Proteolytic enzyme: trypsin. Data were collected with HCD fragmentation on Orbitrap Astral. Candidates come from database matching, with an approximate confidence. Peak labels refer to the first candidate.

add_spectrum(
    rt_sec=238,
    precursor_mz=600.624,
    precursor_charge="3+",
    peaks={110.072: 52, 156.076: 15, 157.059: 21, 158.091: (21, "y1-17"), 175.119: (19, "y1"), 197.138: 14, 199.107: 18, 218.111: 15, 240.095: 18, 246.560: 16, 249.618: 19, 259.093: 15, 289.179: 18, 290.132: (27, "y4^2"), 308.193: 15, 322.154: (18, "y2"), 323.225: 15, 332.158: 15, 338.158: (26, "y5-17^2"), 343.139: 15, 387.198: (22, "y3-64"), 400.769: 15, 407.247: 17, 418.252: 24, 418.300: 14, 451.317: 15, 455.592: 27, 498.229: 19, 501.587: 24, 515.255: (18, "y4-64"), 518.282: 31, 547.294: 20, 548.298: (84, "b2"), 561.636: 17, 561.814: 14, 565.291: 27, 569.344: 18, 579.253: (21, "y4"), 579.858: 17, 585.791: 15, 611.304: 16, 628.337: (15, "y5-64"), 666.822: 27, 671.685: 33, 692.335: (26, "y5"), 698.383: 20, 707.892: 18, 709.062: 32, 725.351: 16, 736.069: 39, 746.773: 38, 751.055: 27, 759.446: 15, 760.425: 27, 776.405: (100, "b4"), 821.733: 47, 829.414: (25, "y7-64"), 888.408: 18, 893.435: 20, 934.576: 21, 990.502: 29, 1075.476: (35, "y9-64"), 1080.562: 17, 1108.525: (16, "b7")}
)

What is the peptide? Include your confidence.
[+304.2071]-NEIDMSNIQEM[+15.9949]R [high, 99%]

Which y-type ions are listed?
y1, y2, y4 and y5.